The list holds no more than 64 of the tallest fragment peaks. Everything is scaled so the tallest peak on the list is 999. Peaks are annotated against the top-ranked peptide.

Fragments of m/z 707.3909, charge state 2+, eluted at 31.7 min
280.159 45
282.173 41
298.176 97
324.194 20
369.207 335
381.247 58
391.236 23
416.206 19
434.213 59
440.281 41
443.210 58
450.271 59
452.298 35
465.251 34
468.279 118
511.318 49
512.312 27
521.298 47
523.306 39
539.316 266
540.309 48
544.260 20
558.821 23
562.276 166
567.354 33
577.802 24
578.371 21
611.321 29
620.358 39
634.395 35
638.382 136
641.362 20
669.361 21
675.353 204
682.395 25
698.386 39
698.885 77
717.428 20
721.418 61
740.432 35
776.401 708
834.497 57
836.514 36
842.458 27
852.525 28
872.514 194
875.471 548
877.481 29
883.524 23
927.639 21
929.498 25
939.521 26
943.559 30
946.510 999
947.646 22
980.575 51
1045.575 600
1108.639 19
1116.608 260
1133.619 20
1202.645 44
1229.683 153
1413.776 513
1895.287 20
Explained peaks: y3 (434.21), y4 (562.28), y5 (675.35), y6 (776.40), y7 (875.47), y8 (946.51), y9 (1045.58), y10 (1116.61), y10²⁺ (558.82), y11 (1229.68), b3 (298.18), b4 (369.21), b5 (468.28), b6 (539.32), b7 (638.38), b9 (852.53), b10 (980.58), b11 (1108.64), y3-H2O (416.21), y4-H2O (544.26), y8-NH3 (929.50), y8-NH3²⁺ (465.25), b3-H2O (280.16), b5-H2O (450.27), b6-H2O (521.30), b8-H2O (721.42), b9-H2O (834.50), a5 (440.28), a6 (511.32), precursor-H2O²⁺ (698.39), precursor-NH3²⁺ (698.89), precursor (1413.78), internal PIAV (381.25)
Match: SPIAVAVTLQQMR, probability 99%
Chemical formula: C61H108N18O18S
Monoisotopic mass: 1412.7810 Da
Intensity explained: 84%
Bond coverage: 10 of 12
From protein: 3-hydroxyisobutyryl-CoA hydrolase (PDIGIT_LOCUS14501, A0A9W4USK4)
Residues: 345-357
Species: Periconia digitata
Precursor neutral mass: 1412.767 Da

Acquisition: Sample: Periconia digitata. Sample conditions: strain: Y3 (CNCM I-4278); material: mycelium. The digest was prepared with trypsin. MS used: timsTOF Pro.